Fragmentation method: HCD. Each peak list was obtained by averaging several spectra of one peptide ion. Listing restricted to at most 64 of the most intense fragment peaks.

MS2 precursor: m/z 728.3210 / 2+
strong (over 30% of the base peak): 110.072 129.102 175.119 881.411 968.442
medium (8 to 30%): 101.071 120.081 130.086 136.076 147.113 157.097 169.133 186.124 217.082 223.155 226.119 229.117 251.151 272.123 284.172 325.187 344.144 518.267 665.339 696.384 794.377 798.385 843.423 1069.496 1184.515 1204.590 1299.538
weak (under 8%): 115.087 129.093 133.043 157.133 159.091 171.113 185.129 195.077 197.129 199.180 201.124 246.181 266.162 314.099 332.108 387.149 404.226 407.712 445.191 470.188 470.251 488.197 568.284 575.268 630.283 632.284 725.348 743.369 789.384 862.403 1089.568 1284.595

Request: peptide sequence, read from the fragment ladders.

The precursor is at m/z 728.3210, its charge is 2+, and its neutral mass is 1454.627 Da.

y series read C-terminus first; origin at water plus a proton (19.018):
y1 175.119: +156.101 = R
y3 404.226: +229.107 = maybe Q + T; order not shown
y4 518.267: +114.041 = N
y5 665.339: +147.072 = F
y6 794.377: +129.038 = E
y7 881.411: +87.034 = S
y8 968.442: +87.031 = S
y9 1069.496: +101.054 = T
y10 1184.515: +115.019 = D
y11 1299.538: +115.023 = D
Remainder from the last y ion to MH+: 156.10 = maybe R, or G + V; order not shown

b fragments, read from the N-terminus, starting with one proton (1.007):
b(n) 157.097: +156.090 = maybe R, or G + V; order not shown
b(n) 272.123: +115.026 = D
b(n) 387.149: +115.026 = D
b(n) 488.197: +101.048 = T

What the steps support is <gap 156.090>DDTSSEFN<gap 229.107>R; they leave the rest open.

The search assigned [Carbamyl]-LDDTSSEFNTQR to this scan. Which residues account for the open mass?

[Carbamyl]-L weighs 156.090, for the gap of 156.090.
TQ weighs 229.106, for the gap of 229.107.
The peptide's calculated mass is 1454.627 Da.

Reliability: almost certain, 99%
Assigned peaks:
ion	m/z
a1	129.102
y8	968.442
y1	175.119
y7	881.411
b1	157.097
y5	665.339
y6	794.377
imm. F	120.081
y9	1069.496
y4	518.267
imm. Q	101.071
b2	272.123
y11	1299.538
internal DT	217.082
y10	1184.515
b4	488.197
internal DDT-H2O	314.099
internal DDT	332.108
y3	404.226
b3	387.149
b4-H2O	470.188